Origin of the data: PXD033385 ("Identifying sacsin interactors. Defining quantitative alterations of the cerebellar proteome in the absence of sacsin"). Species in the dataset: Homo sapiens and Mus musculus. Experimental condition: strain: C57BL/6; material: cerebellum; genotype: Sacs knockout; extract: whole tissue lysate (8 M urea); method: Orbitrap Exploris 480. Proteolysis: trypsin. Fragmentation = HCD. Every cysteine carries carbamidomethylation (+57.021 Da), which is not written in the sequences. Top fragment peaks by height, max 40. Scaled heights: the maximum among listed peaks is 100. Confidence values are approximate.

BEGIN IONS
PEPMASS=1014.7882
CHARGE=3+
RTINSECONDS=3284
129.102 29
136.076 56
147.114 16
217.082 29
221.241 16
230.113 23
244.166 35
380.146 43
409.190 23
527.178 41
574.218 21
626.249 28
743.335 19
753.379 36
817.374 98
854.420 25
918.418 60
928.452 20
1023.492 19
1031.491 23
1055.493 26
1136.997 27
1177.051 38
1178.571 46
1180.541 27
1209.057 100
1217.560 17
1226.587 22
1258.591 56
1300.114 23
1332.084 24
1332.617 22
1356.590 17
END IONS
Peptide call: TDYM(ox)VGSYGPRAEEYEFLTPM(ox)EEAPK
P(correct): 90%
Chemical formula: C134H196N30O47S2 | Matched intensity: 83% | Cleavages seen: 12 of 25 | Protein's organism: Mus musculus
Matched peaks:
* 129.102 = y1-H2O
* 136.076 = imm Y
* 147.114 = y1
* 217.082 = b2
* 244.166 = y2
* 380.146 = b3
* 409.190 = y7++
* 527.178 = b4
* 574.218 = PM(ox)EEA internal
* 626.249 = b5
* 753.379 = y7-CH4SO
* 817.374 = y7
* 854.420 = y8-CH4SO
* 918.418 = y8
* 1023.492 = y18-CH4SO++
* 1031.491 = y9
* 1055.493 = y18++
* 1177.051 = y21-CH4SO++
* 1178.571 = y10
* 1180.541 = y20++
* 1209.057 = y21++
* 1226.587 = y22-CH4SO++
* 1258.591 = y22++
* 1332.084 = y23++